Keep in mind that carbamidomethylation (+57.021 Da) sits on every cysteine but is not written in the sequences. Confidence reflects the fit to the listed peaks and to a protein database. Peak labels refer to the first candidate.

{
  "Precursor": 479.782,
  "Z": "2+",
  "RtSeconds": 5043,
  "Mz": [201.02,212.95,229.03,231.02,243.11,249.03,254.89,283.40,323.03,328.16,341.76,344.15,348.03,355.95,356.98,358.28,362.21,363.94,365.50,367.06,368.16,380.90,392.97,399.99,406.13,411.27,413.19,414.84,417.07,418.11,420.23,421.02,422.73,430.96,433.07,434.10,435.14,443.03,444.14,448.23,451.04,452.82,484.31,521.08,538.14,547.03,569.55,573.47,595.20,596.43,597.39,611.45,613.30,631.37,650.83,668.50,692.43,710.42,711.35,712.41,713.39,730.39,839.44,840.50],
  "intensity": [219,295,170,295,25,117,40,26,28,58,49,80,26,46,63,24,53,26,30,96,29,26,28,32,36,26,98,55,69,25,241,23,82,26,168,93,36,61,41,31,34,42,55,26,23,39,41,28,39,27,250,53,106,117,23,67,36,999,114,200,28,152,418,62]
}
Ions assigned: [(249.03, "y2+ +ET"), (362.21, "y3+ +I"), (631.37, "y5+ +RI"), (730.39, "y6+ +V"), (422.73, "y7++ +L"), (229.03, "b2+ +DL"), (328.16, "b3+ +V"), (484.31, "b4+ +R"), (597.39, "b5+ +I"), (710.42, "b6+ +I"), (839.44, "b7+ +E"), (420.23, "b7++"), (231.02, "y2-H2O+"), (344.15, "y3-H2O+"), (613.30, "y5-H2O+"), (712.41, "y6-H2O+"), (413.19, "y7-H2O++"), (692.43, "b6-H2O+"), (201.02, "a2+"), (711.35, "b6+ 13C"), (840.50, "b7+ 13C")]
Sequence: DLVRIIET
Reliability: high
Mods: none
Calculated mass: 957.5495 Da
Intensity explained: 66%
Backbone bonds with an ion: 7 of 7
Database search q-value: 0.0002
Protein: Aspartokinase (hom3, O60163)
Neutral mass: 957.549 Da

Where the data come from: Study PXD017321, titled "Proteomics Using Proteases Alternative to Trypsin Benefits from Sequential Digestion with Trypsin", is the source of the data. The sample is from Schizosaccharomyces pombe OY26. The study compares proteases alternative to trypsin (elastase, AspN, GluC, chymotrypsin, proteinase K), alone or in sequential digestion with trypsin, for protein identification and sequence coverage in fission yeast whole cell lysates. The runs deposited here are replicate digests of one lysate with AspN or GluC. Conditions of this sample: strain: oy26; material: whole cell lysate; extract: in-gel digest with AspN. Enzyme used for proteolysis: Asp-N. Fragment spectra were generated by CID and measured on LTQ Orbitrap Elite. The fragment scans are low resolution (about ±0.5 m/z).